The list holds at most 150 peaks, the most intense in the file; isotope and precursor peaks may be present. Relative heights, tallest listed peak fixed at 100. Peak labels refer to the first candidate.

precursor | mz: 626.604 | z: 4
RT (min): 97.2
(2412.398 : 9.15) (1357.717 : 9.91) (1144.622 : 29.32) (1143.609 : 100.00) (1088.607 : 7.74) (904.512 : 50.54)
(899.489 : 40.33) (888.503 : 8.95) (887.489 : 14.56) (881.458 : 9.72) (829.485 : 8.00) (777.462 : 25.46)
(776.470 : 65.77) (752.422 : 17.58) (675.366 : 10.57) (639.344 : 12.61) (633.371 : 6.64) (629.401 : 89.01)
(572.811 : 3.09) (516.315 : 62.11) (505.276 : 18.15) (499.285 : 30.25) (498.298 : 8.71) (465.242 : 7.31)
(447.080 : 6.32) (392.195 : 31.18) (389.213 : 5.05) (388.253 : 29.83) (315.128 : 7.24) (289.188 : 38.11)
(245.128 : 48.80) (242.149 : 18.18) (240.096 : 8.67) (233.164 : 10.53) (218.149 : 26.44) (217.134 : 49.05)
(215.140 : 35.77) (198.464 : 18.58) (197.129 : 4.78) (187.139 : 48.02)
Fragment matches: 218.15 [y2], 289.19 [y3], 388.25 [y4], 516.32 [y5], 629.40 [y6], 776.47 [y7], 904.51 [y8], 633.37 [y18 3+], 215.14 [b2], 1143.61 [b21 2+], 499.29 [y5-NH3], 887.49 [y8-NH3], 197.13 [b2-H2O], 829.49 [b7-H2O], 217.13 [int. PF-CO], 242.15 [int. IQ], 245.13 [int. PF], 315.13 [int. AGAD], 392.20 [int. PFF]
Likeliest peptide: ITPFFIKPVAGADLEQFIQVAAK
Confidence: high
Modifications: none
Intensity explained: 69%
Backbone bonds with an ion: 9 of 22
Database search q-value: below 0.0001
Protein: Histidine biosynthesis trifunctional protein (SMACR_02870, A0A8S8ZWA6)
Species: Sordaria macrospora
Observed mass: 2502.387 Da

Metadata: Sample from Sordaria macrospora. Proteins were subjected to digestion with trypsin.